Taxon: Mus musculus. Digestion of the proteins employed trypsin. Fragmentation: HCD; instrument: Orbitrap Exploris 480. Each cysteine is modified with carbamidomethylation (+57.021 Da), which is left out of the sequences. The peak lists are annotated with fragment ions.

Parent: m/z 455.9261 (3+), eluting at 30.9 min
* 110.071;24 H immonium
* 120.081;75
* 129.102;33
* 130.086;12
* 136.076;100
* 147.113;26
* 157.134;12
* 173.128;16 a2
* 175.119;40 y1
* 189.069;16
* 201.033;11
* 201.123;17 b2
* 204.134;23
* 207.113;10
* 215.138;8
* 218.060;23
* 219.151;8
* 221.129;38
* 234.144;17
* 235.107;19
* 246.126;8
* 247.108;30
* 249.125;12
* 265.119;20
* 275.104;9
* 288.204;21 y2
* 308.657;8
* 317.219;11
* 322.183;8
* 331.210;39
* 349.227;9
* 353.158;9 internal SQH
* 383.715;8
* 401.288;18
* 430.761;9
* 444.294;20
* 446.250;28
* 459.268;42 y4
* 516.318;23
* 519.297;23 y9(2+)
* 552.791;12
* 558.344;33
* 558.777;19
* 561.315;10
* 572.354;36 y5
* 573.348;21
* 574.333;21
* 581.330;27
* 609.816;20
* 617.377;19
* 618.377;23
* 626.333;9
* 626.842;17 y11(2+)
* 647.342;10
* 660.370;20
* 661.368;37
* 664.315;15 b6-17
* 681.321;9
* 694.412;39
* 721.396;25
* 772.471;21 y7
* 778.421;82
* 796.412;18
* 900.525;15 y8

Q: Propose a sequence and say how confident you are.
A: ISQHQSLLGNIR
Confidence in the match: 99%

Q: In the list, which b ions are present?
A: b2.